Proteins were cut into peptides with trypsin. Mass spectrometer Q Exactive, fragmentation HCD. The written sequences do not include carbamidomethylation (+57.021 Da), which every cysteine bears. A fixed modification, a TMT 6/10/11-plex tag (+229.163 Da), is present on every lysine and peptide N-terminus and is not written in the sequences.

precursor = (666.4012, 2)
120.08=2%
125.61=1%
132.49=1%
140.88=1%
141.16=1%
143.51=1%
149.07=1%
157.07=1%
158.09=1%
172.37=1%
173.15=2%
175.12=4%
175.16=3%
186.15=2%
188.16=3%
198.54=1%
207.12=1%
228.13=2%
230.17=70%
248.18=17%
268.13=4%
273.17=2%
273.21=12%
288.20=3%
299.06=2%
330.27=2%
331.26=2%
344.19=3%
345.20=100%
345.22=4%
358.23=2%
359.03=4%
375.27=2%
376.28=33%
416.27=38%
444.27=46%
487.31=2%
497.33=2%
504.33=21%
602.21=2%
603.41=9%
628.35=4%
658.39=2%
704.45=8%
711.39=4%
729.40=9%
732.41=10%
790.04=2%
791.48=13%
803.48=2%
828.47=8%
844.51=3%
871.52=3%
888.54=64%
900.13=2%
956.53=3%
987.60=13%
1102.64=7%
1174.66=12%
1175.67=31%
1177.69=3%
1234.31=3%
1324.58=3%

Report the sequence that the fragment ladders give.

Converting the precursor at m/z 666.4012 (2+) to neutral mass gives 1330.788 Da.

y series (read from the C-terminus; start 19.018, water plus a proton):
y1 376.28: +357.26 = K(+229.16)
y2 504.33: +128.05 = Q
y3 603.41: +99.08 = V
y4 704.45: +101.04 = T
y5 791.48: +87.03 = S
y6 888.54: +97.06 = P
y7 987.60: +99.06 = V
MH+ minus the last y ion: 344.20 = D with the terminal +229.16

b series, N-terminal end first, starting from the mass of a proton (1.007):
b1 345.20: +344.19 = D with the terminal +229.16
b2 444.27: +99.07 = V
b4 628.35: +184.08 = possibly P + S
b5 729.40: +101.05 = T
b6 828.47: +99.07 = V
b7 956.53: +128.06 = Q
Last b ion to whole peptide (MH+, less water): 357.25 = K(+229.16)

Calculated mass 1330.786 Da; matched peptide DVPSTVQK.

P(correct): 99%
Peak identities:
ion	m/z
int VQ	228.13
cleaved tag	230.17
b1	345.20
y1	376.28
a2	416.27
b2	444.27
y2-NH3	487.31
y2	504.33
y3	603.41
b4	628.35
y4	704.45
b5-H2O	711.39
b5	729.40
y5	791.48
b6	828.47
y6	888.54
b7	956.53
y7	987.60